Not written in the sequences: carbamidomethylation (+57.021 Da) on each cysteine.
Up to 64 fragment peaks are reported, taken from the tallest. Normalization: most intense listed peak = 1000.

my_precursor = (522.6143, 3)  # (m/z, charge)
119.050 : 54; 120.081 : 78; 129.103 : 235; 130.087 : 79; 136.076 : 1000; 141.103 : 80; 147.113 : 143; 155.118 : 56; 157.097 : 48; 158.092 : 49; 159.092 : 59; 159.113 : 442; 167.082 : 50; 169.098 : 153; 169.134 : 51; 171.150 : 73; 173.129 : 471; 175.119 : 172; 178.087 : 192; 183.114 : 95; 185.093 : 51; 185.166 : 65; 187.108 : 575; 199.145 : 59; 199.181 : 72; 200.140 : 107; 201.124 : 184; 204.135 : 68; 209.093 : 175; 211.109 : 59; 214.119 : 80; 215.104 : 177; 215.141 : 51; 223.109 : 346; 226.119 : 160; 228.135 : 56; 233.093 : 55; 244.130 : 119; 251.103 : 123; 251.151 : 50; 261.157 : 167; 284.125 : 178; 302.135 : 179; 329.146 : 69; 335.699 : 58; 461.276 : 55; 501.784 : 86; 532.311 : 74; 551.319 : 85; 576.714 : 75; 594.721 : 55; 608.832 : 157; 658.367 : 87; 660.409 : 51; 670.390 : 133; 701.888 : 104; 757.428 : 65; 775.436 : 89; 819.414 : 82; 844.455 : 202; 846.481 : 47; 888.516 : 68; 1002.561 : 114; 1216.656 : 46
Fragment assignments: 147.113 = y1; 261.157 = y2; 461.276 = y4; 532.311 = y5; 660.409 = y6; 775.436 = y7; 888.516 = y8; 1002.561 = y9; 501.784 = y9++; 551.319 = y10++; 1216.656 = y11; 608.832 = y11++; 658.367 = y12++; 701.888 = y13++; 251.103 = b2; 129.103 = y1-H2O; 130.087 = y1-NH3; 244.130 = y2-NH3; 757.428 = y7-H2O; 233.093 = b2-H2O; 223.109 = a2; 284.125 = int SVD-H2O; 302.135 = int SVD; 329.146 = int DVN; 136.076 = imm. Y
Best hit: YSVDVNLDKATVNK
Match probability: 99%
PTMs: none
Calculated monoisotopic mass: 1564.8097 Da
Error: +7.3 ppm
Share of listed intensity explained: 44%
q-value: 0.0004
Organism: Mytilus galloprovincialis
Order taken from the database: T11-V12

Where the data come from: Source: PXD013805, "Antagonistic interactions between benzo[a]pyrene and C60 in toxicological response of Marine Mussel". The sample material stems from Mytilus galloprovincialis. Recorded for this sample: material: digestive gland. Enzymatic digestion was performed using trypsin. Recorded on LTQ Orbitrap Velos.